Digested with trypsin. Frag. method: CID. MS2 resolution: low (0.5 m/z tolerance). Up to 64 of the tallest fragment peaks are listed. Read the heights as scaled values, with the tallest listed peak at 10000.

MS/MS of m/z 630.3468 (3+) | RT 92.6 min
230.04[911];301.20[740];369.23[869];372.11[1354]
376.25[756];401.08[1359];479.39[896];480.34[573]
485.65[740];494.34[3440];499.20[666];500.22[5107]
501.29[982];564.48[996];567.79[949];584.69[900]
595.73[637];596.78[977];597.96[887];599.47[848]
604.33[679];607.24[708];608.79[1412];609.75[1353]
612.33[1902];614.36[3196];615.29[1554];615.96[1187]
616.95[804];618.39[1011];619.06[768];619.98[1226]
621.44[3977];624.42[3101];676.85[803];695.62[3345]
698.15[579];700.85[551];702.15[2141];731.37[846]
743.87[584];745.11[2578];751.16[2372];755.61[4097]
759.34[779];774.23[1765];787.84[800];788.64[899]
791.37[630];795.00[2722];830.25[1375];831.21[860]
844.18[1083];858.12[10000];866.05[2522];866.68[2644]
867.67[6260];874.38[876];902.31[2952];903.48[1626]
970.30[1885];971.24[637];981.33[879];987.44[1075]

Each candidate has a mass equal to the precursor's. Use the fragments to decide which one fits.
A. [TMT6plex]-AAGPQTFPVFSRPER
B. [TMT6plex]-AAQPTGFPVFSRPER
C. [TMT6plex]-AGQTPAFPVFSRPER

Answer: B
Matched fragment ions of the b and y series: 15 for A, 17 for B and 12 for C.

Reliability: confident, 99%
Fragment matches:
401.08  y(3)+
791.37  y(6)+
987.44  y(8)+
494.34  y(8)++
567.79  y(9)++
695.62  y(12)++
759.34  y(13)++
795.00  y(14)++
301.20  b(1)+
372.11  b(2)+
698.15  b(5)+
902.31  b(7)+
745.11  b(12)++
858.12  b(14)++
774.23  y(6)-NH3+
614.36  b(10)-H2O++
500.22  b(3)+ or b(8)++
624.42  parent-H2O+++
903.48  b(7)+ 13C